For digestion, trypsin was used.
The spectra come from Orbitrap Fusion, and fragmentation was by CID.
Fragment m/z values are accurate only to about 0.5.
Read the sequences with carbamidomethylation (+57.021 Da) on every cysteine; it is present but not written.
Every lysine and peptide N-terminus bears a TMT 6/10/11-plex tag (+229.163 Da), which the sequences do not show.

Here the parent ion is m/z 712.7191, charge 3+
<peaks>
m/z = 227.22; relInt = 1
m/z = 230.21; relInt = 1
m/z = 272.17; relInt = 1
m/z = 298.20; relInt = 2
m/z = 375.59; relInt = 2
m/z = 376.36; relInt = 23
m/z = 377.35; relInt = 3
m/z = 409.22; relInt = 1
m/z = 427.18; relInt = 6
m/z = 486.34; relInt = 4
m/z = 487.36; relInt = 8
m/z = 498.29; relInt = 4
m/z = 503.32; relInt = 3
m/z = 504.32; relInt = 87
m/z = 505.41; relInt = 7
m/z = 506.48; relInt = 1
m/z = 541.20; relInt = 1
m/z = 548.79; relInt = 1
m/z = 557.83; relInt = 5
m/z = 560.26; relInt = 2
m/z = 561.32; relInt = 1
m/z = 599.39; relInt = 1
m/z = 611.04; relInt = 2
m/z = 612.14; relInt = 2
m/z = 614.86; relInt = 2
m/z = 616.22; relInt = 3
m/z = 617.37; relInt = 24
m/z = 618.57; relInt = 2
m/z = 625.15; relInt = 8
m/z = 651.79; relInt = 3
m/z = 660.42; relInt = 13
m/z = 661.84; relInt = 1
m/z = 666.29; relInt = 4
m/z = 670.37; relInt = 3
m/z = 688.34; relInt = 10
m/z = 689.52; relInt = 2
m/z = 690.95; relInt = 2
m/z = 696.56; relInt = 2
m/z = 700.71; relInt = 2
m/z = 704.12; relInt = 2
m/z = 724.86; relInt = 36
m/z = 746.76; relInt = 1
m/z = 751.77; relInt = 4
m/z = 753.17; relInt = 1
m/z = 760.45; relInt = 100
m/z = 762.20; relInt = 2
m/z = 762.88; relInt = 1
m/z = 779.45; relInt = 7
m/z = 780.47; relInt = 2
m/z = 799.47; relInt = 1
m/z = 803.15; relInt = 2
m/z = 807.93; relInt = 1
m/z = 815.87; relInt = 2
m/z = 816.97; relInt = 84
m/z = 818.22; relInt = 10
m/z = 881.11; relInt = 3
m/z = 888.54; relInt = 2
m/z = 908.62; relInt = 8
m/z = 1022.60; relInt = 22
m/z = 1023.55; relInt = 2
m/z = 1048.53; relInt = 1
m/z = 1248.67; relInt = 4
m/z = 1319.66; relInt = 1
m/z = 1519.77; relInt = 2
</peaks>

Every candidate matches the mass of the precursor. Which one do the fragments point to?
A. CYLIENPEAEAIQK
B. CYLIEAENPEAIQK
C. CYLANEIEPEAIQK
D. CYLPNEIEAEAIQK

A.

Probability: 99%
Interpreted peaks: y_1 = 376.36, y_1 M+1 = 377.35, y_2-18 = 486.34, y_2-17 = 487.36, y_2 = 504.32, y_2 M+1 = 505.41, y_8^2+ = 557.83, y_3 = 617.37, b_8^2+ = 625.15, b_9^2+ = 660.42, b_3 = 666.29, y_4 = 688.34, y_4 M+1 = 689.52, b_10^2+ = 724.86, b_11^2+ = 760.45, b_4 = 779.45, b_4 M+1 = 780.47, b_12^2+ = 816.97, b_13^2+ = 881.11, b_5 = 908.62, b_6 = 1022.60, b_6 M+1 = 1023.55, b_8 = 1248.67, b_11 = 1519.77